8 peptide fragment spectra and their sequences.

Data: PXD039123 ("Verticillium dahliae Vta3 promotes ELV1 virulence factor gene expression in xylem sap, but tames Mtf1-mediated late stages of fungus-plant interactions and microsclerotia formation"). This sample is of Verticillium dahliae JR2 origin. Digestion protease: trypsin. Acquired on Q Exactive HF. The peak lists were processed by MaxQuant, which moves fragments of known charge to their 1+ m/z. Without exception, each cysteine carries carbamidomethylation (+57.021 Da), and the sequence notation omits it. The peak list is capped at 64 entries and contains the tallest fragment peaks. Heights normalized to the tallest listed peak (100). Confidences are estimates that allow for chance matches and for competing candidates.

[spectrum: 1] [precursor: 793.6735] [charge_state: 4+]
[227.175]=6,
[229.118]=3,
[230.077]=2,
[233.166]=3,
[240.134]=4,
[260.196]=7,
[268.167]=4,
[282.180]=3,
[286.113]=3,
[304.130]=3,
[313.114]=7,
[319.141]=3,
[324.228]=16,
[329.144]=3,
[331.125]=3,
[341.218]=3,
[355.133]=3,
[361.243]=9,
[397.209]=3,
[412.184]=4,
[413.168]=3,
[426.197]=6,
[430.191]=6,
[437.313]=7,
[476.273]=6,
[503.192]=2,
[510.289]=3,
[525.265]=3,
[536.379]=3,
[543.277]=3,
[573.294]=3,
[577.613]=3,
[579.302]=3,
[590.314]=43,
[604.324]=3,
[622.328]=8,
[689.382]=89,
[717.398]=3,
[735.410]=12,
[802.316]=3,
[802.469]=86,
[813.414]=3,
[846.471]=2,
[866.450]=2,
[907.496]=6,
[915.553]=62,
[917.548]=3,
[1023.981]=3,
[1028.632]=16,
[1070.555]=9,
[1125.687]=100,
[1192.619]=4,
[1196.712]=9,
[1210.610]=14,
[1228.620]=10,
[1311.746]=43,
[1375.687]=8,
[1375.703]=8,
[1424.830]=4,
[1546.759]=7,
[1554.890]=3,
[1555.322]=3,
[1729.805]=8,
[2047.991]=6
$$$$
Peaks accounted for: 227.175 -> int(LL), 229.118 -> int(ID), 230.077 -> int(ND), 240.134 -> b2-H2O, 260.196 -> y2, 282.180 -> int(APL), 286.113 -> int(GNN), 313.114 -> int(NDT-H2O), 319.141 -> int(FGN), 324.228 -> int(PLL), 329.144 -> int(VND), 331.125 -> int(NDT), 361.243 -> y3, 397.209 -> int(IDAP), 430.191 -> int(NSID), 437.313 -> int(PLLL), 476.273 -> y4, 536.379 -> int(PLLLV), 573.294 -> y5-NH3, 579.302 -> b10++, 590.314 -> y5, 604.324 -> b5-H2O, 622.328 -> b5, 689.382 -> y6, 717.398 -> b6-H2O, 735.410 -> b6, 802.469 -> y7, 907.496 -> b8, 915.553 -> y8, 1023.981 -> b19++, 1028.632 -> y9, 1070.555 -> b9, 1125.687 -> y10, 1196.712 -> y11, 1210.610 -> b11-H2O, 1228.620 -> b11, 1311.746 -> y12, 1375.703 -> b12, 1424.830 -> y13, 1546.759 -> b14, 1729.805 -> b16-H2O
Top hit: EKNIHITAYSAFGNNSIDAPLLLVNDTIK - 99%
Modifications: none | Elemental formula: C142H227N37O45 | Precursor error: +1.2 ppm | Matched intensity: 89%

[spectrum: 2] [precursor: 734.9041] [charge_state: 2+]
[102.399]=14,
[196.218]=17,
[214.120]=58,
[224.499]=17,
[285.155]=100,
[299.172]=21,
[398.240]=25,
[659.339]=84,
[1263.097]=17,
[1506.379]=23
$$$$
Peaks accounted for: 214.120 -> b2, 285.155 -> b3, 299.172 -> int(NAL), 398.240 -> b4, 659.339 -> y7
Top hit: VNALLALDPDSAAAK - 90%
Modifications: none | Elemental formula: C64H109N17O22 | Precursor error: +0.2 ppm | Matched intensity: 77% | Protein's organism: Verticillium dahliae

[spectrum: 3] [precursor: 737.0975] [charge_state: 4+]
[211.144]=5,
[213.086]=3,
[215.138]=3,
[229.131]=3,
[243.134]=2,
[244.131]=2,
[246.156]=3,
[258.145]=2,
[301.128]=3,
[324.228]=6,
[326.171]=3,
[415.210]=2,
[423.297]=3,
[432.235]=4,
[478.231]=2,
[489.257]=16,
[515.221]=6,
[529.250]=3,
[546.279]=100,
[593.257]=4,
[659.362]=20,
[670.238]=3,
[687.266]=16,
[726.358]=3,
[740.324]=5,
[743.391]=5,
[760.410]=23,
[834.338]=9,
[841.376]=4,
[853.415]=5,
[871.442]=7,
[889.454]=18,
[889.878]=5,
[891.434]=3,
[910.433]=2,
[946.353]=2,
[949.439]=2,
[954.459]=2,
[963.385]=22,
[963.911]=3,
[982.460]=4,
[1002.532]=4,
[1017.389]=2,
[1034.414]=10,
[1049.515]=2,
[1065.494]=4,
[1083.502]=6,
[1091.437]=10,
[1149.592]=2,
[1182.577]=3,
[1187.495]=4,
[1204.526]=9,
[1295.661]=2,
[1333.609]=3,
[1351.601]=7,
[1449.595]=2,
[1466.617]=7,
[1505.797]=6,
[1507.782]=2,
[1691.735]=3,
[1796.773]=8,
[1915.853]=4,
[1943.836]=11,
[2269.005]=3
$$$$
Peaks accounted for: 215.138 -> int(TL), 229.131 -> y2-NH3, 243.134 -> int(IE), 244.131 -> int(DK), 246.156 -> y2, 301.128 -> int(GGW), 415.210 -> y3-NH3, 432.235 -> y3, 478.231 -> int(KDSF), 489.257 -> y4, 515.221 -> b4, 529.250 -> y5-NH3, 546.279 -> y5, 659.362 -> y6, 670.238 -> b6-NH3, 687.266 -> b6, 743.391 -> y7-NH3, 760.410 -> y7, 834.338 -> b7, 889.454 -> y8, 889.878 -> b16-H2O++, 946.353 -> b8-NH3, 963.385 -> b8, 963.911 -> b17-NH3++, 982.460 -> parent+++, 1002.532 -> y9, 1017.389 -> b9-NH3, 1034.414 -> b9, 1091.437 -> b10, 1187.495 -> b11-NH3, 1204.526 -> b11, 1351.601 -> b12, 1449.595 -> b13-NH3, 1466.617 -> b13, 1691.735 -> b15-H2O, 1796.773 -> b16, 1915.853 -> a17, 1943.836 -> b17, 2269.005 -> b20-H2O
Top hit: QRDDGDFEAGLFDKDSFIETLGGWAR - 99%
Modifications: none | Elemental formula: C130H189N35O44 | Precursor error: -0.6 ppm | Matched intensity: 80% | Protein's organism: Verticillium dahliae

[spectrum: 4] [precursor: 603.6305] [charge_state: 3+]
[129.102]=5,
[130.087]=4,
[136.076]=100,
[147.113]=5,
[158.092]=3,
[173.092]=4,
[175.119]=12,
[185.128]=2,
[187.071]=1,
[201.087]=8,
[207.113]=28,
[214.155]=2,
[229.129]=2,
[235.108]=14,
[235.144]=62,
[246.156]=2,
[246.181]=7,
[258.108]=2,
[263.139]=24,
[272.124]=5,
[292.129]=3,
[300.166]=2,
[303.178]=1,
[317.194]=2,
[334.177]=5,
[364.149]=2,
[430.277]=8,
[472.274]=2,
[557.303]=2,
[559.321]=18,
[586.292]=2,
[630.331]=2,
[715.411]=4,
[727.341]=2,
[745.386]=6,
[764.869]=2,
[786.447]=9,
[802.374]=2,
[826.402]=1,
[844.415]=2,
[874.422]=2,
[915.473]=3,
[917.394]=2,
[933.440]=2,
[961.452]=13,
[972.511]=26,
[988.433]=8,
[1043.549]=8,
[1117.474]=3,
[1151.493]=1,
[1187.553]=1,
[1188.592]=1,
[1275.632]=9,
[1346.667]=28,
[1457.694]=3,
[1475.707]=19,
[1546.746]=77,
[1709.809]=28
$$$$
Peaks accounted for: 136.076 -> imm Y, 158.092 -> y1-NH3, 173.092 -> int(AE-CO), 175.119 -> y1, 185.128 -> int(LA), 187.071 -> int(AD), 201.087 -> int(AE), 207.113 -> int(YA-CO), 229.129 -> y2-NH3, 235.108 -> int(YA), 235.144 -> a2, 246.156 -> y2, 263.139 -> b2, 272.124 -> int(AEA), 300.166 -> y3-NH3, 317.194 -> y3, 334.177 -> b3, 364.149 -> int(YAE), 430.277 -> y4, 559.321 -> y5, 745.386 -> y7, 764.869 -> y15-H2O++, 874.422 -> y8, 961.452 -> y9, 1275.632 -> y12, 1346.667 -> y13, 1457.694 -> y14-H2O, 1475.707 -> y14, 1546.746 -> y15, 1709.809 -> y16
Top hit: VYAEAASRSEADELAAR - 99%
Modifications: none | Elemental formula: C75H121N23O29 | Precursor error: -0.2 ppm | Matched intensity: 81%

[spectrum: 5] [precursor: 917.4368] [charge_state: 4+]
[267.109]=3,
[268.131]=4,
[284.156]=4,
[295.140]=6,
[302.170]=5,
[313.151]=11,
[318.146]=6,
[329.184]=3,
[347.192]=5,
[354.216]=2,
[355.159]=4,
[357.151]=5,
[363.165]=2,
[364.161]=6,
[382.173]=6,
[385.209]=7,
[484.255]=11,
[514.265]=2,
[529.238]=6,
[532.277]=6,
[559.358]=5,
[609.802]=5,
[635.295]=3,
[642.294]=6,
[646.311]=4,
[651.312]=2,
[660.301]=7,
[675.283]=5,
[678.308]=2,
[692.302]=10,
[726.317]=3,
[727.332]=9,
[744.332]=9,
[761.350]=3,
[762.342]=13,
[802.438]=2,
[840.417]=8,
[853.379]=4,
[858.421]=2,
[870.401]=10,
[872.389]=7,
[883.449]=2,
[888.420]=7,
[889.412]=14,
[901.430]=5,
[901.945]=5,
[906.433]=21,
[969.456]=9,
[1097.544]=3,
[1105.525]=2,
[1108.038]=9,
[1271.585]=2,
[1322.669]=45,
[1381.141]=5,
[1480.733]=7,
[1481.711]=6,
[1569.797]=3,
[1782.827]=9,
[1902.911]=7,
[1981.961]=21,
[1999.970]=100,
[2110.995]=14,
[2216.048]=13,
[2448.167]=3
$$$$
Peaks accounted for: 267.109 -> int(EH), 284.156 -> b3-H2O, 295.140 -> int(PNT-H2O), 302.170 -> b3, 313.151 -> int(PNT), 329.184 -> y3-H2O, 347.192 -> y3, 357.151 -> int(NNQ), 363.165 -> int(TFN), 385.209 -> b4-H2O, 484.255 -> y4, 532.277 -> b5-H2O, 646.311 -> b6-H2O, 727.332 -> y6, 761.350 -> b7-NH3, 840.417 -> y7, 888.420 -> b8-H2O, 889.412 -> b8-NH3, 901.430 -> y16++, 906.433 -> b8, 969.456 -> y8, 1097.544 -> y9, 1108.038 -> y20++, 1322.669 -> y11, 1381.141 -> y25++, 1480.733 -> y13, 1902.911 -> y17, 1981.961 -> y18-H2O, 1999.970 -> y18, 2110.995 -> y19-NH3
Top hit: TLSTFNNQPNTSFSQPTSSFGTPQKELNEHEAK - 90%
Modifications: none | Elemental formula: C158H240N44O57 | Precursor error: -1.4 ppm | Matched intensity: 67%

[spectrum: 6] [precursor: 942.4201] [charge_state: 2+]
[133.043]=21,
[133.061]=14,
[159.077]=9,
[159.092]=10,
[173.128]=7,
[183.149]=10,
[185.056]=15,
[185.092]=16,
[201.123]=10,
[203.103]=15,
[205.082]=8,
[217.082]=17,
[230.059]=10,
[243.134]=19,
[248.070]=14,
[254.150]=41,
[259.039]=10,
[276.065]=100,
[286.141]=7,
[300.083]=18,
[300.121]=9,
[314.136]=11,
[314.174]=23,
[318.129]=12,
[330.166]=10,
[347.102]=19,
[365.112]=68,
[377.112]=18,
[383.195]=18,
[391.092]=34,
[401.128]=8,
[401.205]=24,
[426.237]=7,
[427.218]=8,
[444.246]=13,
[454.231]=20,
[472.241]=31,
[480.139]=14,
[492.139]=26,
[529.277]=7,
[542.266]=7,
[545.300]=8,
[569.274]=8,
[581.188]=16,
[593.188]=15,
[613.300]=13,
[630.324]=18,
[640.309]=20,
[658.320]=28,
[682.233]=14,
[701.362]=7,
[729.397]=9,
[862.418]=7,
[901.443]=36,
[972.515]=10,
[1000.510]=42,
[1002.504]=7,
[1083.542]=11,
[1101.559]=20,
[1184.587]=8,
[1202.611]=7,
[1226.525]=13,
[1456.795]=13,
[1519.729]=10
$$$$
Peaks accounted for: 133.043 -> imm C(cam), 159.077 -> b2, 159.092 -> imm W, 173.128 -> int(SL-CO), 185.092 -> int(TT-H2O), 201.123 -> int(SL), 203.103 -> int(TT), 205.082 -> y2, 217.082 -> int(TD), 243.134 -> int(LE), 248.070 -> int(DC-CO), 254.150 -> b3-H2O, 276.065 -> int(DC), 300.121 -> int(TTD-H2O), 318.129 -> int(TTD), 330.166 -> int(SLE), 347.102 -> y3-H2O, 365.112 -> y3, 377.112 -> int(TDC), 383.195 -> b4-H2O, 391.092 -> int(DCD), 401.205 -> b4, 444.246 -> a5, 454.231 -> b5-H2O, 472.241 -> b5, 480.139 -> y4, 492.139 -> int(TDCD), 529.277 -> int(WKDV), 581.188 -> y5, 630.324 -> a6, 640.309 -> b6-H2O, 658.320 -> b6, 682.233 -> y6, 901.443 -> b8, 972.515 -> a9, 1000.510 -> b9, 1083.542 -> b10-H2O, 1101.559 -> b10, 1184.587 -> b11-H2O, 1202.611 -> b11, 1226.525 -> y11, 1519.729 -> b14
Top hit: ASLEAWKDVTTTTDCDA - 99%
Modifications: only the fixed ones | Elemental formula: C78H122N20O32S | Precursor error: +0.1 ppm | Matched intensity: 79% | Protein's organism: Verticillium dahliae

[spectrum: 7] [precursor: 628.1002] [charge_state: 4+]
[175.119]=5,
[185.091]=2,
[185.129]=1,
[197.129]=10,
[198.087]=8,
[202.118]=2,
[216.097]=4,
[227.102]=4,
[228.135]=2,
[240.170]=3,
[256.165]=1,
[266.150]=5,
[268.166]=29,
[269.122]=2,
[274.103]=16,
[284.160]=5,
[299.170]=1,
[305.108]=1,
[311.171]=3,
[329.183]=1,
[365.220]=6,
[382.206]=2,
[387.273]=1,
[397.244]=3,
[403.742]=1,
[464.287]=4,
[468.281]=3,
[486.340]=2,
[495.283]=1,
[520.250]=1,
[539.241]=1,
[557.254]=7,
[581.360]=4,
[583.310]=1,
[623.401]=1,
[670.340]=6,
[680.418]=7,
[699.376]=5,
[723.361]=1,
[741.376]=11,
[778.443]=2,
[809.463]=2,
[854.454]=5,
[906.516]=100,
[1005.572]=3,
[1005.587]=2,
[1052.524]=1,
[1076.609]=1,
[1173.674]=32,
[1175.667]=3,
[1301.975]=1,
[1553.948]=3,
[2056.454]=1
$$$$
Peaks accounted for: 175.119 -> y1, 185.091 -> int(PS), 185.129 -> int(LA), 197.129 -> int(PV), 198.087 -> int(NT-H2O), 216.097 -> int(NT), 227.102 -> int(PE), 228.135 -> int(LN), 266.150 -> int(PSV-H2O), 268.166 -> int(APV), 274.103 -> b3, 284.160 -> int(PSV), 299.170 -> int(ALN), 311.171 -> int(LNT-H2O), 329.183 -> int(LNT), 365.220 -> int(APVP), 387.273 -> y3, 397.244 -> int(PSVL), 464.287 -> int(PVPAV), 468.281 -> int(PSVLA), 486.340 -> y4, 520.250 -> int(PEGHV), 539.241 -> b6-H2O, 557.254 -> b6, 623.401 -> y5, 670.340 -> b7, 680.418 -> y6, 723.361 -> b8-H2O, 741.376 -> b8, 809.463 -> y7, 854.454 -> b9, 906.516 -> y8, 1005.587 -> y9, 1052.524 -> b11-NH3, 1076.609 -> y10, 1173.674 -> y11
Top hit: TGDPSVLALNTAPVPAVPEGHVLVR - 99%
Modifications: none | Elemental formula: C112H185N31O34 | Precursor error: +0.7 ppm | Matched intensity: 89% | Protein's organism: Verticillium dahliae

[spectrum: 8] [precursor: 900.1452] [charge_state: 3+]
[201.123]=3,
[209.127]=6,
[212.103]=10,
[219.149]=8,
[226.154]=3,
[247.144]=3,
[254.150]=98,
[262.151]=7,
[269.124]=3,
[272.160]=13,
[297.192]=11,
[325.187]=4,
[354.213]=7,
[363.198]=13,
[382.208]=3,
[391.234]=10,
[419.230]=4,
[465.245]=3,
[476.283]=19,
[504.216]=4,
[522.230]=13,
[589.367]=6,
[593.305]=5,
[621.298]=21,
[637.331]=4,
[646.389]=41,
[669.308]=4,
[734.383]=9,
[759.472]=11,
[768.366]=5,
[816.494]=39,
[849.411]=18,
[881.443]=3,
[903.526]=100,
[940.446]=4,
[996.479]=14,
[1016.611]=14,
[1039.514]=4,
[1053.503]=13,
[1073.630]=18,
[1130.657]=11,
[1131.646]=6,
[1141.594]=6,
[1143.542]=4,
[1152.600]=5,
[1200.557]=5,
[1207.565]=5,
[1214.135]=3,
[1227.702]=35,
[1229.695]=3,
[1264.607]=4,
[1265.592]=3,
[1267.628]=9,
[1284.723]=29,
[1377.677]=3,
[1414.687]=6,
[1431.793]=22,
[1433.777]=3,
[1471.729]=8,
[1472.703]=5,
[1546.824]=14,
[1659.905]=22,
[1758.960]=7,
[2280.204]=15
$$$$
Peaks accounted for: 201.123 -> int(TV), 212.103 -> int(GPG), 219.149 -> int(VF-CO), 247.144 -> int(VF), 254.150 -> b3-H2O, 262.151 -> y2, 269.124 -> int(GPGG), 272.160 -> b3, 325.187 -> int(PGGI), 363.198 -> y3, 391.234 -> a4, 419.230 -> b4, 465.245 -> int(HVLD), 476.283 -> y4, 522.230 -> int(PDATH), 589.367 -> y5, 621.298 -> int(PDATHV), 646.389 -> y6, 759.472 -> y7, 816.494 -> y8, 903.526 -> y9, 940.446 -> b9, 1016.611 -> y10, 1039.514 -> b10, 1073.630 -> y11, 1130.657 -> y12, 1152.600 -> b11, 1214.135 -> y24++, 1227.702 -> y13, 1267.628 -> b12, 1284.723 -> y14, 1414.687 -> b13, 1431.793 -> y15, 1471.729 -> b14, 1546.824 -> y16, 1659.905 -> y17, 1758.960 -> y18, 2280.204 -> y23
Top hit: ATVFPDATHVLDFGPGGISGLGILTSR - 99%
Modifications: none | Elemental formula: C122H192N32O37 | Precursor error: +0.4 ppm | Matched intensity: 81%